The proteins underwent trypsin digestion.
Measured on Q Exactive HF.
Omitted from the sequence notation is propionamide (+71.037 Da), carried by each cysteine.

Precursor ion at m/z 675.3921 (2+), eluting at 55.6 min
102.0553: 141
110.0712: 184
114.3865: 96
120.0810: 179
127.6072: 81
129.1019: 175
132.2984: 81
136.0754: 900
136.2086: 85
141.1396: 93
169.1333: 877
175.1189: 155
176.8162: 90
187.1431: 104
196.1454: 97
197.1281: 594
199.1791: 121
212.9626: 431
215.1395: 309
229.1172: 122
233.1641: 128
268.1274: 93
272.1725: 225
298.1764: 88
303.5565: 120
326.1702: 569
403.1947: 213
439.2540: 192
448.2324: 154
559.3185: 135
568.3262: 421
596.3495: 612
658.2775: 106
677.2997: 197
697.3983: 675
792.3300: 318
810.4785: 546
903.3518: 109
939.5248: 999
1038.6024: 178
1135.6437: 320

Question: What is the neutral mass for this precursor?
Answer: Take the m/z, subtract 1.00728, multiply what remains by 2, and you get 1348.770 Da.

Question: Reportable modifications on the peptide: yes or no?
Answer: None.

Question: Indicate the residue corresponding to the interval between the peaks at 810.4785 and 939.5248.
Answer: The peaks are 129.0463 apart, matching glutamate (E) with residue mass 129.0426.

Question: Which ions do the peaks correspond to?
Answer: y1 +R = 175.1189, y2 +P = 272.1725, y5 +PNI = 596.3495, y6 +T = 697.3983, y7 +I = 810.4785, y8 +E = 939.5248, y9 +V = 1038.6024, y10 +P = 1135.6437, y10++ = 568.3262, b2 +IT = 215.1395, y10-H2O++ = 559.3185, b2-H2O = 197.1281, a2 = 187.1431, VE internal = 229.1172, TPV internal = 298.1764, PVE internal = 326.1702, PVEI internal = 439.2540, imm. E = 102.0553

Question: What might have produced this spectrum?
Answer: ITPVEITPNIPR
Certainty: 99%

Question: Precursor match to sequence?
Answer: The mass error is -1.3 ppm, as the calculated m/z is 675.3930.